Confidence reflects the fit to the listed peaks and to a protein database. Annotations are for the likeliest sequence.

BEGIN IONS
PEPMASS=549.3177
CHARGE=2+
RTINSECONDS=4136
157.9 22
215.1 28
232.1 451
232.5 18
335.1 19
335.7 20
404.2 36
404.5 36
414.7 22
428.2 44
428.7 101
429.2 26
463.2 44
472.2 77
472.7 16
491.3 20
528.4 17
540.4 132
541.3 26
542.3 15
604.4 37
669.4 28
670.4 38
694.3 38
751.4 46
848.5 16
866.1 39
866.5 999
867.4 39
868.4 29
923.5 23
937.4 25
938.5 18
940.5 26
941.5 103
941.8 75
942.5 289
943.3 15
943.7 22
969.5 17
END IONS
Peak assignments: y2 = 232.1 | y6 = 694.3 | b1 = 404.2 | b2 = 491.3 | b3 = 604.4 | b4 = 751.4 | b5 = 866.5 | b6 = 923.5 | y2-NH3 = 215.1 | b5-H2O = 848.5 | a2 = 463.2 | p-H2O^2 = 540.4 | b5 M+1 = 867.4
Candidate peptides: {"(tmtpro)-VSLFDGR": "99%"}
Mods: a TMTpro tag on the N-terminus
Monoisotopic mass: 1096.6201 Da
Precursor error: +0.6 ppm
Bond coverage: 6 of 6
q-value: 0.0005
Protein's organism: Streptomyces formicae
Precursor neutral mass: 1096.621 Da

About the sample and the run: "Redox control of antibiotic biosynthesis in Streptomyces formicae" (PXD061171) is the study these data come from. The specimen is from Streptomyces formicae. Proteins were subjected to digestion with trypsin. The mass spectrometer used was Orbitrap Eclipse, with CID as the fragmentation method. Low-resolution MS/MS; allow 0.5 m/z on fragment masses.